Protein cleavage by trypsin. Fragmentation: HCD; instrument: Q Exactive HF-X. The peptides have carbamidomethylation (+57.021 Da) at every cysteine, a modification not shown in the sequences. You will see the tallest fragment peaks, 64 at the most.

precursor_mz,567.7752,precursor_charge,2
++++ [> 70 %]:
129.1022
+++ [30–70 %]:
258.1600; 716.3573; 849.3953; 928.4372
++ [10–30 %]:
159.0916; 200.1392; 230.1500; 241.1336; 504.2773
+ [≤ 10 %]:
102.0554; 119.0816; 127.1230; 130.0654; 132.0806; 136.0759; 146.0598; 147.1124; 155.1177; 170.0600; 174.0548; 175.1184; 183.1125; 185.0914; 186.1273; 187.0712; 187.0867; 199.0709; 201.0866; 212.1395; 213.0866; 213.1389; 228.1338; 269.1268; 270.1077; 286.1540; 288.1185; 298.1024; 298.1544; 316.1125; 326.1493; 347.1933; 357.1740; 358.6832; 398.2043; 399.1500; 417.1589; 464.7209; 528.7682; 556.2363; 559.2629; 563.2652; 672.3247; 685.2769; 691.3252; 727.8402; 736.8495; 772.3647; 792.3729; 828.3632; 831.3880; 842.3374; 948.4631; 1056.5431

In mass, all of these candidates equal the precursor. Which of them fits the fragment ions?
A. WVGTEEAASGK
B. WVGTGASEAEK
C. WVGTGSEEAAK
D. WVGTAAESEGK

B fits best. Matching the b and y ions to the spectrum gives 6 for A, 8 for B, 6 for C and 6 for D.

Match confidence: very high
Peak assignments:
y1	147.1124
y3	347.1933
y5	563.2652
y7	691.3252
y8	792.3729
y9	849.3953
y10	948.4631
b2	286.1540
y1-H2O	129.1022
y9-H2O	831.3880
a2	258.1600
precursor-NH3²⁺	559.2629
internal ASE-H2O	270.1077
internal ASE	288.1185
internal SEAE	417.1589
imm E	102.0554
imm W	159.0916